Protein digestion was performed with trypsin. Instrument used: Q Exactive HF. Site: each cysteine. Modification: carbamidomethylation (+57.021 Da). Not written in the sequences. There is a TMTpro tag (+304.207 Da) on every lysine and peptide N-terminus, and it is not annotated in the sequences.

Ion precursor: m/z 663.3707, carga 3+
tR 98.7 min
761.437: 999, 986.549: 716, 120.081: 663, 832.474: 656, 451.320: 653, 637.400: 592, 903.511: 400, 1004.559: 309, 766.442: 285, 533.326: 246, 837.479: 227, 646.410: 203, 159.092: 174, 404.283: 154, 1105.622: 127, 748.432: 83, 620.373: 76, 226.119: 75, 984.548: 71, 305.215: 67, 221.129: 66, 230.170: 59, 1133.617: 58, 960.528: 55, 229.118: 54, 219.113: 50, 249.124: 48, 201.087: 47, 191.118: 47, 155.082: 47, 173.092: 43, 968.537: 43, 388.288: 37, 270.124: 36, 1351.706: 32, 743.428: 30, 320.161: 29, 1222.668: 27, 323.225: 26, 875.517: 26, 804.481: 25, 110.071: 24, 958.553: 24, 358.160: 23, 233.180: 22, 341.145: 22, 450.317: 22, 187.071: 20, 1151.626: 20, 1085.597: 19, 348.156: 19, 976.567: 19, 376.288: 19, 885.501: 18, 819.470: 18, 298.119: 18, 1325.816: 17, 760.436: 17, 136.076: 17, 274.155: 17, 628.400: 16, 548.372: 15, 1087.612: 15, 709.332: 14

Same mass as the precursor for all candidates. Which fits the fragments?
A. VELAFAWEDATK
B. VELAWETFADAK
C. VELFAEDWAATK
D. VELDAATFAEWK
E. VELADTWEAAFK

D, VELDAATFAEWK. Matched ions (b and y): 4 for A, 8 for B, 4 for C, 16 for D and 5 for E.

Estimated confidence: high
Marked peaks: imm. F at 120.081; int(AT-H2O) at 155.082; imm. W at 159.092; int(AT) at 173.092; int(DA) at 187.071; int(FA-CO) at 191.118; int(AE) at 201.087; int(FA) at 219.113; int(TF-CO) at 221.129; int(LD) at 229.118; int(TF) at 249.124; intact tag at 305.215; int(ATF) at 320.161; int(FAE) at 348.156; int(ELD) at 358.160; a1+ at 376.288; b1+ at 404.283; y1+ at 451.320; b2+ at 533.326; y2-NH3+ at 620.373; b3-H2O+ at 628.400; y2+ at 637.400; b3+ at 646.410; b4-H2O+ at 743.428; y3-H2O+ at 748.432; b4+ at 761.437; y3+ at 766.442; a5+ at 804.481; y4-H2O+ at 819.470; b5+ at 832.474; y4+ at 837.479; a6+ at 875.517; b6-H2O+ at 885.501; b6+ at 903.511; a7+ at 976.567; y5+ at 984.548; b7-H2O+ at 986.549; b7+ at 1004.559; y6+ at 1085.597; b8-H2O+ at 1133.617; b8+ at 1151.626; b9+ at 1222.668; b10+ at 1351.706